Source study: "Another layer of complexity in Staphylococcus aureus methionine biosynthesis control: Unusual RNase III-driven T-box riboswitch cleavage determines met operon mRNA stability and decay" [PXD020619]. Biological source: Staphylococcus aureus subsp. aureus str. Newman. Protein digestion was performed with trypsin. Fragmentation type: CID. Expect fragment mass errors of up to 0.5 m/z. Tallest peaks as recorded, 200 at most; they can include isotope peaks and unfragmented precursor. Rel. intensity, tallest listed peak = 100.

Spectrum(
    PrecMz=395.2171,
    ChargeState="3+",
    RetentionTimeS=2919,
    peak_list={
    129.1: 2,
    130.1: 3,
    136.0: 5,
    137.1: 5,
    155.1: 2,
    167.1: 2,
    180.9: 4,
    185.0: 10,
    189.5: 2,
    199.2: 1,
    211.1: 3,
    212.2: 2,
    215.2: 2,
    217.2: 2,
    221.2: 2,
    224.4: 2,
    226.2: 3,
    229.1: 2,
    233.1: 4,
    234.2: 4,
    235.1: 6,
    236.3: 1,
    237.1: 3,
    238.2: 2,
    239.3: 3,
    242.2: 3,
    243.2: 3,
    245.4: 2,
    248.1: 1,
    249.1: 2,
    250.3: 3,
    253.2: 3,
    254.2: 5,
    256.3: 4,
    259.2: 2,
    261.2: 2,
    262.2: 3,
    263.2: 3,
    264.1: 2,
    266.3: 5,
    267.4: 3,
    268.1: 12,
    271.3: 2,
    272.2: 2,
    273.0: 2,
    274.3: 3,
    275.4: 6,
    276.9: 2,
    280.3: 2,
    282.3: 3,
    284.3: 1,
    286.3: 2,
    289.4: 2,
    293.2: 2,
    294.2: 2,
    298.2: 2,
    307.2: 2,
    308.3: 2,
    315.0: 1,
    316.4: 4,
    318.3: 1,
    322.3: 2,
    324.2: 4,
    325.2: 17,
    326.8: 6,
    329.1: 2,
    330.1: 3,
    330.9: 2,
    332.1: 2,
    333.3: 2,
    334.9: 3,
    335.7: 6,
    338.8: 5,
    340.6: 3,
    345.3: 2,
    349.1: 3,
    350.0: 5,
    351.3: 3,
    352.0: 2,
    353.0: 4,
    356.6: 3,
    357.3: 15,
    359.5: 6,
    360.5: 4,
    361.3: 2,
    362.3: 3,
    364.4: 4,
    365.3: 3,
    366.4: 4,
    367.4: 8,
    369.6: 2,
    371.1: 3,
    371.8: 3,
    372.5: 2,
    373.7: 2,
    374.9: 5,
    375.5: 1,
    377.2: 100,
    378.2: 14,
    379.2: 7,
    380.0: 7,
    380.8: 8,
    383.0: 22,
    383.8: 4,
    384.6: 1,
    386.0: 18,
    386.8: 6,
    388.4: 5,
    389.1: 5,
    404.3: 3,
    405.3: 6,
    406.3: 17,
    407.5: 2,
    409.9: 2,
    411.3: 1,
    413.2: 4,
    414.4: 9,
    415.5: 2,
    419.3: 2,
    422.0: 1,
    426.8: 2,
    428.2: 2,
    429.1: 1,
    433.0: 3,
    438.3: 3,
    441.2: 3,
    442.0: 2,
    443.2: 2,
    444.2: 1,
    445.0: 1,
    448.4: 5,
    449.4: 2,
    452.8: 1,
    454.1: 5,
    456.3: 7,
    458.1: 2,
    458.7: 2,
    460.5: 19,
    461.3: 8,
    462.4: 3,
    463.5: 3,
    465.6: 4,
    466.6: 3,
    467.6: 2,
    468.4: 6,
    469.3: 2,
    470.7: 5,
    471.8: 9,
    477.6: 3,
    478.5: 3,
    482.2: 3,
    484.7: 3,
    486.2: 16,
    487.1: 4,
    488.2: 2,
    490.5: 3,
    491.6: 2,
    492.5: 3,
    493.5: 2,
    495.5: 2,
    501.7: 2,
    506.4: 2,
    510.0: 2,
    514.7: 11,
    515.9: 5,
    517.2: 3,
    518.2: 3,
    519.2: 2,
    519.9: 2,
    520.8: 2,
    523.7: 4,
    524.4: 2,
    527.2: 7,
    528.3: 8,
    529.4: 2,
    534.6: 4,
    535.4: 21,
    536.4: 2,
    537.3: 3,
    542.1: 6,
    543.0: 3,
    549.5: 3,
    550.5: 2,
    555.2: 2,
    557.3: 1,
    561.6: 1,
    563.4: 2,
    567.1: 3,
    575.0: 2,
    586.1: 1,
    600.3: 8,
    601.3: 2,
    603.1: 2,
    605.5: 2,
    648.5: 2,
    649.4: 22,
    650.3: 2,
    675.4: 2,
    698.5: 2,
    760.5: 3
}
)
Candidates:
1) K(+8)LGVEYEMAK(+8): high, 99%
Calculated mass: 1182.6289 Da; Mass error: +0.4 ppm; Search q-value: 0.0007; Species: Staphylococcus aureus; Measured neutral mass: 1182.629 Da
Peak annotations: 226.2 [y2], 268.1 [b5^2], 325.2 [y5^2], 357.3 [y3], 406.3 [b4], 407.5 [b4 M+1], 414.4 [b7^2], 486.2 [y4], 487.1 [y4 M+1], 535.4 [b5], 536.4 [b5 M+1], 649.4 [y5], 650.3 [y5 M+1]